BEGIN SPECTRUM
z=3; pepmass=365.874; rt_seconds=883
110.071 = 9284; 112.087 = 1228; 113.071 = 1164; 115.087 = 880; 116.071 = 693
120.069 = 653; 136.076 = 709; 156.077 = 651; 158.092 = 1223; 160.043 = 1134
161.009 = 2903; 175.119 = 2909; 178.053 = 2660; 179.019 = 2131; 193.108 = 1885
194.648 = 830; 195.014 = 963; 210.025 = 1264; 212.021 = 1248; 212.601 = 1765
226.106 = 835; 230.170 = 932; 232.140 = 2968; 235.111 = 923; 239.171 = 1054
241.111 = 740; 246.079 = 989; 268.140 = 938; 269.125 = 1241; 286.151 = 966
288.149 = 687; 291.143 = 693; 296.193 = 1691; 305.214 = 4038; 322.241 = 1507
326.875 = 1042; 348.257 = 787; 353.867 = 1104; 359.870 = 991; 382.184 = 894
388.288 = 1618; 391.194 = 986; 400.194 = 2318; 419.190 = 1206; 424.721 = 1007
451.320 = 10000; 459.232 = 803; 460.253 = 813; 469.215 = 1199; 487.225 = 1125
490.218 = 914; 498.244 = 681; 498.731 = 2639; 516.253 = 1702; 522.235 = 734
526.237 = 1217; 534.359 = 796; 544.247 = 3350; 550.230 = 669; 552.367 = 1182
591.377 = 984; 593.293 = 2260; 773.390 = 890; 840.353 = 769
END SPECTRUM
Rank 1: ERNSGTK[TMTpro] (confidence 99%)
Monoisotopic mass: 1094.6005 Da | Explained intensity: 37% | Bonds covered: 5 of 6 | Taxon: Mus musculus | Neutral mass: 1094.600 Da | Order not shown by the fragments: E1-R2
Fragment assignments:
451.320 → y1
552.367 → y2
286.151 → b2
400.194 → b3
487.225 → b4
544.247 → b5
534.359 → y2-H2O
591.377 → y3-H2O
296.193 → y3-H2O++
268.140 → b2-H2O
269.125 → b2-NH3
382.184 → b3-H2O
469.215 → b4-H2O
235.111 → b4-H2O++
526.237 → b5-H2O
459.232 → a4
516.253 → a5
359.870 → parent-H2O+++
112.087 → imm R-NH3
305.214 → tag ion

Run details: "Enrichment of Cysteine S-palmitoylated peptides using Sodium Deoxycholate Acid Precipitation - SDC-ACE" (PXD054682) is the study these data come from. Species in the dataset: Acyrthosiphon pisum and Mus musculus. The protease here was trypsin. Fragmentation technique: HCD.